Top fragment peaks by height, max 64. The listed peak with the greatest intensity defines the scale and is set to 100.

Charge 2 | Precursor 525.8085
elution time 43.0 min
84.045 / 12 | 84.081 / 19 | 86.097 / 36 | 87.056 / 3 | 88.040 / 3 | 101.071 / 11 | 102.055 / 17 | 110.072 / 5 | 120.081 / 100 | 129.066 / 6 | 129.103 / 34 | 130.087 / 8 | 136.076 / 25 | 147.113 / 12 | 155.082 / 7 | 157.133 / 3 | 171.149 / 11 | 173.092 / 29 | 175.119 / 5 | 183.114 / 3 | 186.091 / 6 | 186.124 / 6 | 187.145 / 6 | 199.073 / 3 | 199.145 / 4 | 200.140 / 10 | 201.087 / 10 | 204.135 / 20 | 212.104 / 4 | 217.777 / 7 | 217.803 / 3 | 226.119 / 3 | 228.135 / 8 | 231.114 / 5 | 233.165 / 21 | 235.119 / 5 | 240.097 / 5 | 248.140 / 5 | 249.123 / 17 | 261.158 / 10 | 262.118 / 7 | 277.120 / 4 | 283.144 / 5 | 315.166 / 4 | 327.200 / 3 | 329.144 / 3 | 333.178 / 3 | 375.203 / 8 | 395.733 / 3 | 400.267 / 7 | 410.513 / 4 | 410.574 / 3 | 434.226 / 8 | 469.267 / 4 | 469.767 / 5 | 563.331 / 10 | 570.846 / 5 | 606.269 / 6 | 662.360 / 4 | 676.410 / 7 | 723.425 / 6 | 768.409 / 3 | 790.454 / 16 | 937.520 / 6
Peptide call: IFNLYPRK
Estimated confidence: near certain, 99%
PTMs: none; Precursor mass error: +0.2 ppm; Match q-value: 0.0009; Measured neutral mass: 1049.602 Da; Stretches of unproven order: P6-R7
Fragment matches: 84.08 is imm. K-NH3 | 86.10 is imm. L/I | 87.06 is imm. N | 120.08 is imm. F | 129.10 is y1-H2O | 130.09 is y1-NH3 | 136.08 is imm. Y | 147.11 is y1 | 200.14 is int. NL-CO | 228.14 is int. NL | 233.17 is a2 | 261.16 is b2 | 262.12 is int. FN | 375.20 is b3 | 395.73 is y6^2 | 400.27 is y3 | 469.27 is y7^2 | 469.77 is y7^2 isotope | 563.33 is y4 | 676.41 is y5 | 790.45 is y6 | 937.52 is y7

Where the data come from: Taxon: Mus musculus. The sample: strain: NRAS-mutated mouse melanoma cells; material: cultured melanoma cells; medium: HAM F-12 with 10% fetal bovine serum; extract: anti-ARAF immunoprecipitation, on-bead tryptic digest. Cleaved with trypsin. MS/MS on Q Exactive HF-X, fragmentation by HCD.